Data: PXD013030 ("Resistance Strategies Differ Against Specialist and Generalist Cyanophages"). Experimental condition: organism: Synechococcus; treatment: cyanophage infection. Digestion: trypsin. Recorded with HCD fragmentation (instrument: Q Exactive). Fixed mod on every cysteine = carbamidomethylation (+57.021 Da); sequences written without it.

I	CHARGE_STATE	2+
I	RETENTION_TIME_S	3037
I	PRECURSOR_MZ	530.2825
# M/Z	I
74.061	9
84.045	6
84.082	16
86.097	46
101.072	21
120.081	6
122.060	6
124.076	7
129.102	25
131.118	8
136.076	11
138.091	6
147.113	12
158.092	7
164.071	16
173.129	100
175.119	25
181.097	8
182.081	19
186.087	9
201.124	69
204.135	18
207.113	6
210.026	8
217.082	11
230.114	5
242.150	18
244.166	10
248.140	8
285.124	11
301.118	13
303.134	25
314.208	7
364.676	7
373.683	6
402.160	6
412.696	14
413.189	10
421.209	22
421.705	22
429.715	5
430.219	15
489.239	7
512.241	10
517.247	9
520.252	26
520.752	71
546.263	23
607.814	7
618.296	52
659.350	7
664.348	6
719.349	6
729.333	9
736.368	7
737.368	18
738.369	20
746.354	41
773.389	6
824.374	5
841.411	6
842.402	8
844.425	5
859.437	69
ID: TVLQTNNNR (confident)
Molecular formula: C42H74N16O16; Calculated monoisotopic mass: 1058.5469 Da; Mass error: +3.4 ppm; Matched intensity: 50%; Cleavages seen: 5 of 8; Residues whose order the peaks leave open: T1-V2
Matched peaks: [(74.061, "a(1)"), (84.045, "imm(Q-NH3)"), (86.097, "imm(L/I)"), (101.072, "imm(Q)"), (158.092, "y(1)-NH3"), (173.129, "a(2)"), (175.119, "y(1)"), (201.124, "b(2)"), (230.114, "internal-QT"), (242.150, "internal-LQ"), (314.208, "b(3)"), (364.676, "y(6)-H2O(2+)"), (373.683, "y(6)(2+)"), (421.705, "y(7)-NH3(2+)"), (430.219, "y(7)(2+)"), (517.247, "y(4)"), (618.296, "y(5)"), (729.333, "y(6)-NH3"), (746.354, "y(6)"), (859.437, "y(7)")]
Probably mixed in: TDANIGEGQR (2+), giving b(2) 217.082, b(4) 402.160, y(4) 489.239, y(5) 546.263, y(6) 659.350, y(7) 773.389, y(8) 844.425